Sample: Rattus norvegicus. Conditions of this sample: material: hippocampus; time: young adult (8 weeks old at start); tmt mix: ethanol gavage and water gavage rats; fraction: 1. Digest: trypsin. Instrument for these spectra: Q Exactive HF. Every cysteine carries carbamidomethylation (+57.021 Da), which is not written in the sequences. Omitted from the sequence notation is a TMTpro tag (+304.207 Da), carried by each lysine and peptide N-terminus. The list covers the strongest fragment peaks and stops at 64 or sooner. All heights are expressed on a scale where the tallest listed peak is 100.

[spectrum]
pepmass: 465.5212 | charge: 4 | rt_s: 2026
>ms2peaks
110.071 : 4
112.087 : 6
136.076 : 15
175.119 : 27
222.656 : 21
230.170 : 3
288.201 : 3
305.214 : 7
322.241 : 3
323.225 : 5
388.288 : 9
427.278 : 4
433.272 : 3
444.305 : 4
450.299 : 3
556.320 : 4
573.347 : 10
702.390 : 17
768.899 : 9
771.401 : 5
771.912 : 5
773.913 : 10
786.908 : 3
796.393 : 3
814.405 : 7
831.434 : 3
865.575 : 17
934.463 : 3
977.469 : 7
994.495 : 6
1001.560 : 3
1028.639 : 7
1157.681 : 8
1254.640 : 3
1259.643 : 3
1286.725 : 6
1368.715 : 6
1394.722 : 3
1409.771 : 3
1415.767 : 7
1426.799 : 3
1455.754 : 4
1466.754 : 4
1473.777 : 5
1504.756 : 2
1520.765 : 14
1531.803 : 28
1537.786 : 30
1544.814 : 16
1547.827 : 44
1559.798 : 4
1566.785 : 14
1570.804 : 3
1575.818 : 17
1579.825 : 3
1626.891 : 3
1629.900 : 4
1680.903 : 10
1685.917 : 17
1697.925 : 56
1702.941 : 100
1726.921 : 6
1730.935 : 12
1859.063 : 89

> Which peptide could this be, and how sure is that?
1) QKYEEEIRR 99%

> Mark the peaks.
p 1859.063, y(1) 175.119, y(3)++ 222.656, y(5) 702.390, b(2) 865.575, imm(Y) 136.076, y(4) 573.347, b(4) 1157.681, whole tag 305.214, b(6) 1415.767, y(7)-NH3 977.469, y(6)-NH3 814.405, b(3) 1028.639, b(5) 1286.725, imm(R-NH3) 112.087, y(7) 994.495, y(3)-NH3 427.278, y(4)-NH3 556.320, y(3) 444.305, y(8)-NH3 1409.771, b(1) 433.272, y(6) 831.434, y(8) 1426.799

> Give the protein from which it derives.
Kinesin heavy chain isoform 5A (Kif5a, Q6QLM7), residues 415 to 423.